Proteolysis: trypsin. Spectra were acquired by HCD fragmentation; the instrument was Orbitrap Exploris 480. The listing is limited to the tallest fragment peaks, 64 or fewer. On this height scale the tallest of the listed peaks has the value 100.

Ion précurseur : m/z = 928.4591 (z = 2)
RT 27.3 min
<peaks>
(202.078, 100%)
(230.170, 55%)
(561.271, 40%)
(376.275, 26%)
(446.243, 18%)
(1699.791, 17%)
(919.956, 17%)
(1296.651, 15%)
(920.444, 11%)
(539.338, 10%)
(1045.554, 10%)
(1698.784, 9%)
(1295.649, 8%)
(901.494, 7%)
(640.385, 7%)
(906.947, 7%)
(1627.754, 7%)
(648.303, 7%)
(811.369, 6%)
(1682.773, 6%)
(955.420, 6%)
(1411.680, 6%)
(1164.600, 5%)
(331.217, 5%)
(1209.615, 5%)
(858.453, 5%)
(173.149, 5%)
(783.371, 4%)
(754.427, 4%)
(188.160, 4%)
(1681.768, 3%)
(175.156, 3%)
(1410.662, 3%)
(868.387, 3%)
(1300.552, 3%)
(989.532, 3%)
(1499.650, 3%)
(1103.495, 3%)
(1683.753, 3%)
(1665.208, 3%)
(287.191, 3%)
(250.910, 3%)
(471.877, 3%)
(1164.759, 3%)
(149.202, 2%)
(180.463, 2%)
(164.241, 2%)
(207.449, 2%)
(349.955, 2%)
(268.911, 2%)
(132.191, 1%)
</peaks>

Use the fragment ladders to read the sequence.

The precursor is at m/z 928.4591, its charge is 2+, and its neutral mass is 1854.904 Da.

y series, read from the C-terminus, beginning at water plus a proton (19.018):
y1 376.275: +357.257 = K(+229.16)
y2 539.338: +163.063 = Y
y3 640.385: +101.047 = T
y4 754.427: +114.042 = N
y5 901.494: +147.067 = F
y7 1045.554: +144.060 = possibly G + S
y9 1295.649: +250.095 = possibly S + Y
y10 1410.662: +115.013 = D
Whole peptide (MH+) minus the last y ion: 445.25 = possibly D + T, or E + S, after taking off the terminal +229.16

For the b series, read from the N-terminus and start from a proton (1.007):
b1 331.217: +330.210 = T with the terminal +229.16
b2 446.243: +115.026 = D
b3 561.271: +115.028 = D
b4 648.303: +87.032 = S
b5 811.369: +163.066 = Y
b6 868.387: +57.018 = G
b7 955.420: +87.033 = S

Match = [+229.1629]-TDDSYGSFNTYK[+229.1629], mass (calc.) = 1854.904 Da.

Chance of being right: 99%
Assignments: 230.170 = intact tag, 561.271 = b3, 376.275 = y1, 446.243 = b2, 539.338 = y2, 1045.554 = y7, 1295.649 = y9, 901.494 = y5, 640.385 = y3, 648.303 = b4, 811.369 = b5, 955.420 = b7, 331.217 = b1, 783.371 = a5, 754.427 = y4, 1410.662 = y10, 868.387 = b6, 1300.552 = b10-17